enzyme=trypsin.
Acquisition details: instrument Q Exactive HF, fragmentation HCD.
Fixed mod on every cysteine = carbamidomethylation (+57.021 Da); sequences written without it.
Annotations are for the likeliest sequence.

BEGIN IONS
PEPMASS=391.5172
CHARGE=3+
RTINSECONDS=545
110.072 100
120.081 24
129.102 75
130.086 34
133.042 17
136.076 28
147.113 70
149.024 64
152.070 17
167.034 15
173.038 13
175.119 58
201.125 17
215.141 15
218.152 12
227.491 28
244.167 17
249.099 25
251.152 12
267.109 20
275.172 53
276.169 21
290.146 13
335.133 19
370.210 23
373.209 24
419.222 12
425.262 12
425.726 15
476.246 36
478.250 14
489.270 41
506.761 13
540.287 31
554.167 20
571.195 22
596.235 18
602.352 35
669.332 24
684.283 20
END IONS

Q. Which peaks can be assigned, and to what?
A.
147.113 y1
218.152 y2
275.172 y3
489.270 y5
602.352 y6
370.210 y7 2+
478.250 y9 2+
506.761 y10 2+
571.195 b5
684.283 b6
129.102 y1-H2O
130.086 y1-NH3
201.125 y2-NH3
425.726 y8-H2O 2+
133.042 a1
249.099 internal-EH-H2O
251.152 internal-HL
267.109 internal-EH
110.072 H immonium

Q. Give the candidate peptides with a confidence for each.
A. CGSEHLVDGAK (prob. 0.99)